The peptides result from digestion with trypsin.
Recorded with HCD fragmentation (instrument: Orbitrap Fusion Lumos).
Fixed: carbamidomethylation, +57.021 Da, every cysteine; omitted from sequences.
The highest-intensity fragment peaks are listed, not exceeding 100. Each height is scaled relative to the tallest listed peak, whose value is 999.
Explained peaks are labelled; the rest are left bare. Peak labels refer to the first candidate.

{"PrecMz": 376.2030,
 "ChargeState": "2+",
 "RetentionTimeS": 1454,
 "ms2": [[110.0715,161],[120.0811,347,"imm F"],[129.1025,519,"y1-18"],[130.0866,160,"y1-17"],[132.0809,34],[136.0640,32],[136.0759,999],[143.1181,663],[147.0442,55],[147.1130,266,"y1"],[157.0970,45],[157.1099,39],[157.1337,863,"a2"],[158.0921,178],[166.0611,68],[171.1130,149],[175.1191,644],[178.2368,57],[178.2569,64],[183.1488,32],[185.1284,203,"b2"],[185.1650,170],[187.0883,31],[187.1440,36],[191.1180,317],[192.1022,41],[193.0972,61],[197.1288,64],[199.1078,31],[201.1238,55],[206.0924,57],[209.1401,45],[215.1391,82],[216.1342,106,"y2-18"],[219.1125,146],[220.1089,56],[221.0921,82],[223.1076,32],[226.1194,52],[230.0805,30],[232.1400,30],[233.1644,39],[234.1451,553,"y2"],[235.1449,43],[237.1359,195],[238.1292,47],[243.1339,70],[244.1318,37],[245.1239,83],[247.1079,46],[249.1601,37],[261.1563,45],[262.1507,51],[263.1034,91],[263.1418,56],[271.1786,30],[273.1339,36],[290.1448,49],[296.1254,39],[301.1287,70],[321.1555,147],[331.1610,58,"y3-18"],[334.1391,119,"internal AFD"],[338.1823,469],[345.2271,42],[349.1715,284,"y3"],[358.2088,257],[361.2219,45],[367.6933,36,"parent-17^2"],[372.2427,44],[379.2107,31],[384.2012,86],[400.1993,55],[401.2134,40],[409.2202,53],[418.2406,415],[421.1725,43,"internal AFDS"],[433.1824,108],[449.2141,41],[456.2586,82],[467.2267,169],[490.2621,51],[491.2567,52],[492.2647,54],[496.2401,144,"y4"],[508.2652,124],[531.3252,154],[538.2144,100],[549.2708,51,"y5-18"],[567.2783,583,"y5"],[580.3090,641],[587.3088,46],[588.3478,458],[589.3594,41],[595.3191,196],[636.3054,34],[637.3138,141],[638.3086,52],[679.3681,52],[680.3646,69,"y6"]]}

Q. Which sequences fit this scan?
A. ALAFDSK
Estimated confidence: firm, 99%
Runners-up: -